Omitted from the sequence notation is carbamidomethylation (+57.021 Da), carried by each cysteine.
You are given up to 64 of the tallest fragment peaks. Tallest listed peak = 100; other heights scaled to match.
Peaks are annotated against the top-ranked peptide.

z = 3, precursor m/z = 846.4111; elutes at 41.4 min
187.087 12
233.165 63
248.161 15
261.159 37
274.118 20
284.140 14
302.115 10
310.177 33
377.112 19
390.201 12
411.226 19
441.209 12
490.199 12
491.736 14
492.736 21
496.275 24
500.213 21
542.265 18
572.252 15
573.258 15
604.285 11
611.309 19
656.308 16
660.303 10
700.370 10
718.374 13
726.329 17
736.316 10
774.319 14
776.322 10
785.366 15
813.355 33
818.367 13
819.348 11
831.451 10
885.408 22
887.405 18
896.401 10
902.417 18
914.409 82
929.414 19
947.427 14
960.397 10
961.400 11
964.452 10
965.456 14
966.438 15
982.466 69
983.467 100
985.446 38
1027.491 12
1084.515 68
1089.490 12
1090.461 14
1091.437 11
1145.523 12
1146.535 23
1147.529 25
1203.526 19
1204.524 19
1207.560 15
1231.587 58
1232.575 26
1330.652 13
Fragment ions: 310.177 -> y2, 496.275 -> y4, 611.309 -> y5, 726.329 -> y6, 813.355 -> y7, 914.409 -> y8, 1027.491 -> y9, 1084.515 -> y10, 1231.587 -> y11, 1330.652 -> y12, 261.159 -> b2, 390.201 -> b3, 718.374 -> b7, 1207.560 -> b11, 896.401 -> y8-18, 700.370 -> b7-18, 233.165 -> a2, 377.112 -> int DNM[Oxidation], 490.199 -> int IDNM[Oxidation]
Sequence: FLESAGLIDNM[Oxidation]VFGITSDDSVYK - 0.99
PTMs: oxidation on M11
Molecular formula: C113H173N25O39S
Monoisotopic mass: 2536.2043 Da
Precursor error: +2.8 ppm
Share of listed intensity explained: 40%
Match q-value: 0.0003
Protein: Protein disulfide-isomerase (M513_06612, A0A085N2H7)
Position in protein: 168-190
Precursor neutral mass: 2536.211 Da
Residues the ladder does not order: F1-L2, S4-L7, I8-M11, S20-V21, Y22-K23

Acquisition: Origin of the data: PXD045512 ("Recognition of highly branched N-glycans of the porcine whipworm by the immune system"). This one is from Trichuris suis. The proteins underwent trypsin digestion. For these measurements the instrument was Q Exactive.